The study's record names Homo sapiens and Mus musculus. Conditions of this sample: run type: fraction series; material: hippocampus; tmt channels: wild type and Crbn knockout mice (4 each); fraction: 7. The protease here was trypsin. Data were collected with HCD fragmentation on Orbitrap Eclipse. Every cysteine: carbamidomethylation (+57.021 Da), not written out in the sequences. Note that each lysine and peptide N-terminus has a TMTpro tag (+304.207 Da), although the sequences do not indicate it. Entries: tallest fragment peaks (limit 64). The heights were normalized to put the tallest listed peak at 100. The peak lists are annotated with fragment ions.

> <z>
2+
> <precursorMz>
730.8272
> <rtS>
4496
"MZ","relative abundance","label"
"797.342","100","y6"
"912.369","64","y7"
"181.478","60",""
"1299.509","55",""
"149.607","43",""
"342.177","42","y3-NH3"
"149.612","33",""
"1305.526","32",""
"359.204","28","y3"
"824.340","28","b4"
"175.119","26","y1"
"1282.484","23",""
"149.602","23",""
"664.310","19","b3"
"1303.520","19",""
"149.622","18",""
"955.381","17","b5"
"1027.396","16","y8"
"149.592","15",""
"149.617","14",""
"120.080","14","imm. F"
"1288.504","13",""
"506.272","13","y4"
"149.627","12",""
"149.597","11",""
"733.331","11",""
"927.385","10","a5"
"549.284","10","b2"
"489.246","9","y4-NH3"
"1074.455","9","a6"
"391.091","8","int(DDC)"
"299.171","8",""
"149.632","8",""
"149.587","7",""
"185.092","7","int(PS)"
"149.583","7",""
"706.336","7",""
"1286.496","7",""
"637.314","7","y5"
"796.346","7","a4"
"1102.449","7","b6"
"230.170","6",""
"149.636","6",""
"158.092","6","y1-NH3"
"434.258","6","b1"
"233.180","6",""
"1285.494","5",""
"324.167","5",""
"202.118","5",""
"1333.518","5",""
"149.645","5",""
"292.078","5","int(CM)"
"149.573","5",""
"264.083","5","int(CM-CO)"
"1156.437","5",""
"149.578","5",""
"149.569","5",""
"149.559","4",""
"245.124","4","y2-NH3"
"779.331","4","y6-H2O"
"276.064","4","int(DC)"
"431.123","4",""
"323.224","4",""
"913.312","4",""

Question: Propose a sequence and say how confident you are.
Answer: EDDCMFPSR (firm)

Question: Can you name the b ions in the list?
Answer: b1, b2, b3, b4, b5 and b6.